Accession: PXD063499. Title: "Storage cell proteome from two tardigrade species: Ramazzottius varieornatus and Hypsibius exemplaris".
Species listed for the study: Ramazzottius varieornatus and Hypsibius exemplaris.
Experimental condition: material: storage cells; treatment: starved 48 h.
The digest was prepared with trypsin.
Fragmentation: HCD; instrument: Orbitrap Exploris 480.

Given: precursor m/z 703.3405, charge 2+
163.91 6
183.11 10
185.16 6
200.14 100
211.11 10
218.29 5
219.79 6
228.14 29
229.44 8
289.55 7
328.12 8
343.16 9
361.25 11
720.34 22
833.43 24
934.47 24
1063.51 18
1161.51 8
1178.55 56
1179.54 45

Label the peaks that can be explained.
200.14 is a2+, 1178.55 is y10+, 228.14 is b2+, 934.47 is y8+, 833.43 is y7+, 720.34 is y6+, 1063.51 is y9+, 361.25 is y3+, 211.11 is b2-NH3+, 343.16 is b3+, 1161.51 is y10-NH3+

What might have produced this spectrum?
NLDETIDDETLK
Conf.: 99%

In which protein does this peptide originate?
Polyadenylate-binding protein (BV898_00825, A0A1W0XCD9, Hypsibius exemplaris), residues 308 to 319.

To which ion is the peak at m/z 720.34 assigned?
The ion y6+ gives the peak at m/z 720.34; it corresponds to the last 6 residues (DDETLK), charge 1+.

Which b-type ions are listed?
b2 and b3.